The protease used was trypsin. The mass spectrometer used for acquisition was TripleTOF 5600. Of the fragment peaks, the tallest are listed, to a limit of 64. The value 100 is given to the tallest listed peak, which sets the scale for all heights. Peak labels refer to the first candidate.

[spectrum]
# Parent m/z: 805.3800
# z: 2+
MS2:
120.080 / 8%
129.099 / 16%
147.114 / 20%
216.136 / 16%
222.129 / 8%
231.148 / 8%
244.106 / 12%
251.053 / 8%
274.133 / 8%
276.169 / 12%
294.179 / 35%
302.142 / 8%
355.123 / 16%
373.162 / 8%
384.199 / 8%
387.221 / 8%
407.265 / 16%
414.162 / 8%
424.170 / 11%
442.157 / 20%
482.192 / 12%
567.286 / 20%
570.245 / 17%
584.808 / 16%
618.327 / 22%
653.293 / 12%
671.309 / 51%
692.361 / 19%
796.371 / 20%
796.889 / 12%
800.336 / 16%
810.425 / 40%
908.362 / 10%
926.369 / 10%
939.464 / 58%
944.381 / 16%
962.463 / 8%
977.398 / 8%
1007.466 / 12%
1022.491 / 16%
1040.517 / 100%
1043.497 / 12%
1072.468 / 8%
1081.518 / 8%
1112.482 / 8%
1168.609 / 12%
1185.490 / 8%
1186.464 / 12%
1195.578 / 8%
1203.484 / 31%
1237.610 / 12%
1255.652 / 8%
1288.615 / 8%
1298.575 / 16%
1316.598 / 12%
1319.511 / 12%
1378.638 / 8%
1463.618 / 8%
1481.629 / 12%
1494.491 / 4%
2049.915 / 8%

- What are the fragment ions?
  y9	1040.517
y8	939.464
b6	671.309
y7	810.425
y2	294.179
b11	1203.484
y1	147.114
b4	442.157
y4	567.286
precursor-H2O++	796.371
y12++	692.361
b5	570.245
SK internal	216.136
b3	355.123
y3	407.265
y10++	584.808
b7	800.336
b9	944.381
y9-H2O	1022.491
b12-H2O	1298.575
b6-H2O	653.293
y10	1168.609
b11-NH3	1186.464
y11-H2O	1237.610
b12	1316.598
b9-H2O	926.369
imm. F	120.080
a4	414.162
b11-H2O	1185.490
y11	1255.652

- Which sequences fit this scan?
  (pyro)-QDQSKTEGSVC(cam)LFK
Assignment confidence: 0.99
Other candidates: none

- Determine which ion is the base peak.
  The signal at m/z 1040.517 corresponds to y9, namely the last 9 residues (TEGSVCLFK), charge 1+.